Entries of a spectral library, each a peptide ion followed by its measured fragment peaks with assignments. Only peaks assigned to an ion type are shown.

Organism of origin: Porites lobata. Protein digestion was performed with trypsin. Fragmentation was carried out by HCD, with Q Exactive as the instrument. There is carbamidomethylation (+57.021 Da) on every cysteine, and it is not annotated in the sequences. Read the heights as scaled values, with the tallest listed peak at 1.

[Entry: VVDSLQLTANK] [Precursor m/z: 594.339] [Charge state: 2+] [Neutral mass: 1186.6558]
• mz:84.045 ab:0.047 immonium Q-NH3
• mz:84.081 ab:0.037 immonium K-NH3
• mz:86.097 ab:0.341 immonium L/I
• mz:101.071 ab:0.035 immonium Q
• mz:129.102 ab:0.114 y1-H2O
• mz:130.086 ab:0.041 y1-NH3
• mz:145.097 ab:0.036 internal TA-CO
• mz:147.113 ab:0.072 y1
• mz:155.081 ab:0.079 internal TA-H2O
• mz:171.149 ab:1.000 a2
• mz:173.092 ab:0.053 internal TA
• mz:197.129 ab:0.041 internal LT-H2O
• mz:199.144 ab:0.349 b2
• mz:215.139 ab:0.194 internal LT
• mz:242.149 ab:0.049 internal LQ
• mz:261.155 ab:0.078 y2
• mz:286.176 ab:0.057 a3
• mz:298.139 ab:0.058 internal DSL-H2O
• mz:314.170 ab:0.084 b3
• mz:316.150 ab:0.564 internal DSL
• mz:332.192 ab:0.089 y3
• mz:383.192 ab:0.037 b4-H2O
• mz:433.240 ab:0.126 y4
• mz:546.324 ab:0.093 y5
• mz:657.357 ab:0.061 y6-NH3
• mz:674.383 ab:0.101 y6
• mz:787.468 ab:0.055 y7
• mz:874.497 ab:0.125 y8
• mz:989.525 ab:0.445 y9
• mz:1088.593 ab:0.040 y10
Certainty: fairly high

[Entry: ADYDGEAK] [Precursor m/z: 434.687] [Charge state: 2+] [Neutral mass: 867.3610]
• mz:84.081 ab:0.059 immonium K-NH3
• mz:88.040 ab:0.019 immonium D
• mz:129.102 ab:0.120 y1-H2O
• mz:130.086 ab:0.070 y1-NH3
• mz:136.076 ab:1.000 immonium Y
• mz:147.113 ab:0.147 y1
• mz:159.076 ab:0.772 a2
• mz:173.055 ab:0.020 internal DG
• mz:187.071 ab:0.628 b2
• mz:200.139 ab:0.071 y2-H2O
• mz:218.150 ab:0.465 y2
• mz:251.103 ab:0.220 internal DY-CO
• mz:258.109 ab:0.022 internal GEA
• mz:279.097 ab:0.154 internal DY
• mz:302.098 ab:0.098 internal DGE
• mz:336.118 ab:0.024 internal YDG
• mz:341.656 ab:0.098 y6++
• mz:350.137 ab:0.017 b3
• mz:373.135 ab:0.029 internal DGEA
• mz:404.214 ab:0.415 y4
• mz:519.241 ab:0.409 y5
• mz:682.303 ab:0.341 y6
• mz:797.328 ab:0.074 y7
Certainty: high

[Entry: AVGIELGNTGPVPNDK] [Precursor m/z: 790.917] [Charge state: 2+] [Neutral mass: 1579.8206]
• mz:129.102 ab:0.048 y1-H2O
• mz:130.086 ab:0.027 y1-NH3
• mz:143.118 ab:0.400 a2
• mz:147.113 ab:0.059 y1
• mz:171.113 ab:0.284 b2
• mz:215.139 ab:0.044 internal IE-CO
• mz:228.134 ab:0.316 b3
• mz:243.134 ab:0.057 internal IE
• mz:262.140 ab:0.081 y2
• mz:300.156 ab:0.117 internal GIE
• mz:313.223 ab:0.194 a4
• mz:327.130 ab:0.069 internal PND
• mz:341.218 ab:0.070 b4
• mz:376.182 ab:0.044 y3
• mz:413.239 ab:0.026 internal GIEL
• mz:442.266 ab:0.066 a5
• mz:452.250 ab:0.040 b5-H2O
• mz:455.225 ab:0.047 y4-H2O
• mz:456.207 ab:0.060 y4-NH3
• mz:470.261 ab:0.094 b5
• mz:473.236 ab:1.000 y4
• mz:555.350 ab:0.027 a6
• mz:583.344 ab:0.039 b6
• mz:669.359 ab:0.063 y6
• mz:677.355 ab:0.059 y13++
• mz:726.378 ab:0.125 y7
• mz:827.425 ab:0.091 y8
• mz:941.469 ab:0.084 y9
• mz:981.465 ab:0.041 y10-NH3
• mz:998.490 ab:0.373 y10
• mz:1091.574 ab:0.030 b12-NH3
• mz:1094.549 ab:0.031 y11-NH3
• mz:1108.598 ab:0.024 b12
• mz:1111.574 ab:0.207 y11
• mz:1222.607 ab:0.044 y12-H2O
• mz:1240.617 ab:0.236 y12
• mz:1410.722 ab:0.069 y14
Certainty: high

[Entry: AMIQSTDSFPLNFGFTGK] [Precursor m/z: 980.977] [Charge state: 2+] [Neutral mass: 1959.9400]
• mz:147.113 ab:0.140 y1
• mz:175.090 ab:0.432 a2
• mz:186.124 ab:0.047 y2-H2O
• mz:198.087 ab:0.083 internal QS-H2O
• mz:203.085 ab:1.000 b2
• mz:204.134 ab:0.237 y2
• mz:216.098 ab:0.163 internal QS
• mz:217.137 ab:0.059 internal MI-CO
• mz:242.150 ab:0.757 internal IQ
• mz:245.131 ab:0.051 internal MI
• mz:305.182 ab:0.386 y3
• mz:311.171 ab:0.058 internal IQS-H2O
• mz:316.169 ab:0.394 b3
• mz:325.187 ab:0.110 internal PLN
• mz:329.182 ab:0.109 internal IQS
• mz:373.190 ab:0.130 internal MIQ
• mz:432.172 ab:0.088 internal QSTD
• mz:444.228 ab:0.153 b4
• mz:452.249 ab:0.137 y4
• mz:472.255 ab:0.060 internal FPLN
• mz:509.272 ab:0.585 y5
• mz:513.249 ab:0.052 b5-H2O
• mz:531.260 ab:0.078 b5
• mz:656.340 ab:0.392 y6
• mz:676.348 ab:0.051 internal PLNFGF
• mz:747.339 ab:0.046 b7
• mz:753.356 ab:0.060 y7-NH3
• mz:770.382 ab:0.334 y7
• mz:814.390 ab:0.155 y15-H2O++
• mz:883.467 ab:0.079 y8
• mz:962.512 ab:0.086 y9-H2O
• mz:963.501 ab:0.120 y9-NH3
• mz:1127.588 ab:0.357 y10
• mz:1214.620 ab:0.398 y11
• mz:1329.647 ab:0.348 y12
• mz:1412.684 ab:0.047 y13-H2O
• mz:1430.694 ab:0.351 y13
• mz:1499.717 ab:0.082 y14-H2O
• mz:1517.726 ab:0.585 y14
• mz:1628.765 ab:0.153 y15-NH3
• mz:1645.787 ab:0.069 y15
Certainty: high